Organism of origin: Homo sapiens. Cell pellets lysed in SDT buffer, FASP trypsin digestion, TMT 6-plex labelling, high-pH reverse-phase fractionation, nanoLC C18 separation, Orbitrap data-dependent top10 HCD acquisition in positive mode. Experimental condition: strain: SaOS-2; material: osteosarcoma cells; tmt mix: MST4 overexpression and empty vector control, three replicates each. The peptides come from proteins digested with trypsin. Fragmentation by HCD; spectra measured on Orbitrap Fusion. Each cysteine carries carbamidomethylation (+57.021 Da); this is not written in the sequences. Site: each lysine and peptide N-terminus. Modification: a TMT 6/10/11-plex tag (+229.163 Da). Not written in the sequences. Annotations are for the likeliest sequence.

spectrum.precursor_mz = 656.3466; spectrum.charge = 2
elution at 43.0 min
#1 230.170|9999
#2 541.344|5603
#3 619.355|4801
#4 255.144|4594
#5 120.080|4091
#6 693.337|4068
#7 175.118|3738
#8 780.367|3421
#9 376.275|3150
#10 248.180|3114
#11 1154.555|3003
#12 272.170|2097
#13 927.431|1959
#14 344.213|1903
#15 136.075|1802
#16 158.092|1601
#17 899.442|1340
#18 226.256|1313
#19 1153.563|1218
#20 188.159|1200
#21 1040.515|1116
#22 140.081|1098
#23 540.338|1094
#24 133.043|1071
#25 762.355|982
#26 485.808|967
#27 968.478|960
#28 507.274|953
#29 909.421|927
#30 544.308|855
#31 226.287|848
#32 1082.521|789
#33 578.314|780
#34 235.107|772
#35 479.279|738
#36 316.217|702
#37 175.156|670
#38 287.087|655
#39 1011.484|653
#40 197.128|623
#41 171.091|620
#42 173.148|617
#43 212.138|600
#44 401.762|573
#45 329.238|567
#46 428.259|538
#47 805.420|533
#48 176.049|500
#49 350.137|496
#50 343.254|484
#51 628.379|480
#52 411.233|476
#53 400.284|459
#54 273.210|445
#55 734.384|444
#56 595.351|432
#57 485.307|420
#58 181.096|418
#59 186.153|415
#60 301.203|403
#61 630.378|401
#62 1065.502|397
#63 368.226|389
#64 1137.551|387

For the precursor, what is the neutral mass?
Neutral mass: 1310.679 Da; formula: (m/z − 1.00728) × 2.

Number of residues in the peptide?
Number of residues: 9.

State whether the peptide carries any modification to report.
The answer is no.

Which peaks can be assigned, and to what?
{"y1+": 175.118, "y2+": 272.170, "y5+": 619.355, "y6+": 734.384, "y7+": 805.420, "y8+": 968.478, "b1+": 344.213, "b2+": 507.274, "b3+": 578.314, "b4+": 693.337, "b5+": 780.367, "b6+": 927.431, "b7+": 1040.515, "y1-NH3+": 158.092, "y2-NH3+": 255.144, "y3-NH3+": 368.226, "b5-H2O+": 762.355, "b6-H2O+": 909.421, "a1+": 316.217, "a2+": 479.279, "a6+": 899.442, "int. YA": 235.107, "Imm-F": 120.080, "Imm-Y": 136.075, "whole tag": 230.170}

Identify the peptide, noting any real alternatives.
NYADSFLPR, 0.99

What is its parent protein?
Selenocysteine-specific elongation factor (EEFSEC, P57772), residues 458 to 466.

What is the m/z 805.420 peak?
The m/z 805.420 peak is y7+, meaning the last 7 residues (ADSFLPR), charge 1+.

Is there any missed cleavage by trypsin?
Missed cleavages: none.